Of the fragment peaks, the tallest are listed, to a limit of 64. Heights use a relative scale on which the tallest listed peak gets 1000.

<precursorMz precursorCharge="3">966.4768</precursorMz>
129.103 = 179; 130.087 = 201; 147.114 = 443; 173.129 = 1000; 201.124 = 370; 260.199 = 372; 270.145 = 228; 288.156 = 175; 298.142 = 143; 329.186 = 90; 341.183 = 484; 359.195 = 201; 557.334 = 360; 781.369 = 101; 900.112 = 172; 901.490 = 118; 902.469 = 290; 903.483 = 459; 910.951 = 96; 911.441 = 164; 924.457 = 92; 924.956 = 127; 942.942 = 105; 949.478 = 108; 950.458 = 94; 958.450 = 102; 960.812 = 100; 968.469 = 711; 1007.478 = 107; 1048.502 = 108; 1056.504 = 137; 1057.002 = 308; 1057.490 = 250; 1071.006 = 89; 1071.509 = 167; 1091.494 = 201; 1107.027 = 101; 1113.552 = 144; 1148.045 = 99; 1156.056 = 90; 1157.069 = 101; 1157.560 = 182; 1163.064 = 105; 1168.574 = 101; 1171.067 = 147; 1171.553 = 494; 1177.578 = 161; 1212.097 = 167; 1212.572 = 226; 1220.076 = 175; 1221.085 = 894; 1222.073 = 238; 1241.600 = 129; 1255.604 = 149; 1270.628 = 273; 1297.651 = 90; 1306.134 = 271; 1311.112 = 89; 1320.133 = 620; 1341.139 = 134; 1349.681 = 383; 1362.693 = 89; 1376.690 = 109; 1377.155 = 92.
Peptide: SLSAVSQLYQPENHLGLHQAEPAEIK with a calcium ion in place of two protons (+37.947 Da) (unlocalised)
Reliability: 40%
Fragment assignments: y(1)-H2O (129.10), y(1)-NH3 (130.09), y(1) (147.11), a(2) (173.13), b(2) (201.12), y(2) (260.20), b(3)-H2O (270.15), b(3) (288.16), int(AEP) (298.14), int(SQL) (329.19), b(4)-H2O (341.18), b(4) (359.20), y(5) (557.33), y(16)++ (910.95), precursor-NH3+++ (960.81), y(18)++ (1056.50), y(18)++ isotope (1057.00), b(19)++ (1071.01), b(19)++ isotope (1071.51), y(20)-NH3++ (1168.57), b(21)++ (1171.07), b(24)-NH3++ (1311.11)

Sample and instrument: The biological source of the sample is Saccharomyces cerevisiae. Recorded for this sample: material: mitochondria; genotype: fmp40 deletion; method: Orbitrap Exploris 480, DDA positive mode. Protease for the digest: trypsin. Method used for fragmentation: HCD.